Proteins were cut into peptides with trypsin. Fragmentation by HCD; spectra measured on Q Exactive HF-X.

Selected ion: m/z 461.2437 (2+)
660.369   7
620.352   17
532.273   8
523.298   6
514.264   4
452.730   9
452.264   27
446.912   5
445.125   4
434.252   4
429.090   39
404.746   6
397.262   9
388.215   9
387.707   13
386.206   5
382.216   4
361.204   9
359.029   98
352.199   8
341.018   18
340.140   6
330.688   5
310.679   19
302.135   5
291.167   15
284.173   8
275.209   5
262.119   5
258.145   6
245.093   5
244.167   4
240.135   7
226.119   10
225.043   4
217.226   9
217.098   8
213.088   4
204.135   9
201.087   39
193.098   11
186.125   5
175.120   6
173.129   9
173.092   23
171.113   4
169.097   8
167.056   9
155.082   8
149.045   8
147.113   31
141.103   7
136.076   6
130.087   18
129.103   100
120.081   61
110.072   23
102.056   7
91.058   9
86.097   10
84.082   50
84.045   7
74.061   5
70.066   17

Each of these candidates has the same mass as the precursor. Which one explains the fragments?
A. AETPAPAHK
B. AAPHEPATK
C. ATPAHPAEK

Option A. b and y ions matched to peaks: 9 for A, 2 for B and 2 for C.

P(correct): 0.99
Identified fragments:
mz,ion
147.113,y(1)
284.173,y(2)
452.264,y(4)
523.298,y(5)
620.352,y(6)
310.679,y(6)++
361.204,y(7)++
201.087,b(2)
302.135,b(3)
129.103,y(1)-H2O
130.087,y(1)-NH3
434.252,y(4)-H2O
352.199,y(7)-H2O++
173.092,a(2)
452.730,precursor-NH3++
240.135,int APA
70.066,Imm-P
74.061,Imm-T
84.045,Imm-E-H2O
84.082,Imm-K-NH3
102.056,Imm-E
110.072,Imm-H